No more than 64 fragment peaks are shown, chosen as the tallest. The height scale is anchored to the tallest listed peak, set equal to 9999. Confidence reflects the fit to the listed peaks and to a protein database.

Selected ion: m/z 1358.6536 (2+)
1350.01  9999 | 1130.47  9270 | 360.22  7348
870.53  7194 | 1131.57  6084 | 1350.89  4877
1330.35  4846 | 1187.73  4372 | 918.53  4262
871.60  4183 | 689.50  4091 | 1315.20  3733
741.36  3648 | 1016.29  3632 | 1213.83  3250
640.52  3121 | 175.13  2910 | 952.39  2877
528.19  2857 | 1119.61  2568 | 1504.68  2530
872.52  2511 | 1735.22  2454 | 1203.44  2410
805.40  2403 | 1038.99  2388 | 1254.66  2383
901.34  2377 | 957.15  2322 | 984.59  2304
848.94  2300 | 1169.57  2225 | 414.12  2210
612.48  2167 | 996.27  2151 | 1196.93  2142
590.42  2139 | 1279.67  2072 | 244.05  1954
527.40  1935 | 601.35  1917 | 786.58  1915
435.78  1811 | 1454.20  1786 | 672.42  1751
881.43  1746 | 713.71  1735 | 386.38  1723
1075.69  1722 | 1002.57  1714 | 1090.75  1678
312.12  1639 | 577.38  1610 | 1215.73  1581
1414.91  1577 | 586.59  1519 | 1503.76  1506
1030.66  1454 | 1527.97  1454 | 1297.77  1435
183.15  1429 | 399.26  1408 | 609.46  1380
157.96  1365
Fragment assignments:
  175.13 y1 +R
  360.22 y3 +GQ
  590.42 y5 +TE
  689.50 y6 +V
  918.53 y8 +ND
  1130.47 y10 +PD
  1503.76 y14
  1038.99 y20++
  414.12 b4
  527.40 b5 +I
  640.52 b6 +L
  741.36 b7 +T
  984.59 b9 +NE
  1213.83 b12 +SAA
  957.15 b19++
  672.42 y6-NH3
  901.34 y8-NH3
  386.38 a4
  612.48 a6
  1350.01 p-H2O++
  1131.57 y10 iso1
Leading candidate: KEGVILTNESAASTGQPDNDVTEGQR
ID confidence: near certain, 99%
PTMs: none
Precursor mass error: -0.8 ppm
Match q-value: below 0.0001
From protein: RNA cytosine C(5)-methyltransferase NSUN2 (NSUN2, Q08J23)
Protein positions: 712-737
Taxon: Homo sapiens
Precursor neutral mass: 2715.293 Da
Stretches of unproven order: K1-V4, N8-E9, S10-A12, S13-Q16, P17-D18, T22-E23, G24-Q25

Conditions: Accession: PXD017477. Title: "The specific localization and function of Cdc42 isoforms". The sample under study is from Homo sapiens. Experimental condition: strain: HEK; material: cell lysate; extract: GFP-Trap immunoprecipitation, on-bead trypsin/LysC digest; time: 2 days after transfection. The proteins underwent trypsin digestion. Which instrument and fragmentation? Orbitrap Fusion and HCD. MS2 resolution: low (0.5 m/z tolerance).